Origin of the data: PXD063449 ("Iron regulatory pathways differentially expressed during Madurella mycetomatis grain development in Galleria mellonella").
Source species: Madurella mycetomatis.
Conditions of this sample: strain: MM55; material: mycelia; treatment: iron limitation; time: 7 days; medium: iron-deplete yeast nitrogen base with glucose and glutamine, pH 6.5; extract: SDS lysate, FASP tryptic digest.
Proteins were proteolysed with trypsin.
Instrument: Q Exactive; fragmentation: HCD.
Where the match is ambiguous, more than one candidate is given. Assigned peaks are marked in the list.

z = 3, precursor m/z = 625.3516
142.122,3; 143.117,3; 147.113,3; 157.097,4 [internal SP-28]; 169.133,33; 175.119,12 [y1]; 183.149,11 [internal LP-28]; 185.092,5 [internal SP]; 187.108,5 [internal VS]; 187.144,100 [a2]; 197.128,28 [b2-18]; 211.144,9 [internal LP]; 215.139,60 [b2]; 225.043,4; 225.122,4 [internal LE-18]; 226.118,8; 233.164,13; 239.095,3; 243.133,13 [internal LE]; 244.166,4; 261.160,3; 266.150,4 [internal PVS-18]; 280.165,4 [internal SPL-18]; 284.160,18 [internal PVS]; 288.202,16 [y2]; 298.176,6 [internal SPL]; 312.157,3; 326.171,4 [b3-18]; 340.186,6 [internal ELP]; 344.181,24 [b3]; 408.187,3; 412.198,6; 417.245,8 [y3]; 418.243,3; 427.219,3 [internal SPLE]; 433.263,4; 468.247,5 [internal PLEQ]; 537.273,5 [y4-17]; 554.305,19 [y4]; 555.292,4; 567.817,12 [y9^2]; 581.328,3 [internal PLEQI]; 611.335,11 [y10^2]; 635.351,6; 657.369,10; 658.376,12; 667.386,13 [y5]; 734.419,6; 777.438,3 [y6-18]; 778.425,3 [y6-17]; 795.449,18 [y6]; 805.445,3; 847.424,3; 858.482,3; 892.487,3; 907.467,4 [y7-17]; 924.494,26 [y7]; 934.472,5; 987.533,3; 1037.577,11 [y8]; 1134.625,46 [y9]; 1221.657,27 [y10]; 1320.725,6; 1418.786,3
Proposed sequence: TLELPVSPLEQIHEIR, probability 99%
Modified residues: none; Mass error: +1.1 ppm; Intensity explained: 77%; Bond coverage: 12 of 15; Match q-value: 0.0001; Source protein: Clustered mitochondria protein homolog (CLU1, A0A175VY37); Location: 61-76; Residues the ladder does not order: T1-L2, L4-V6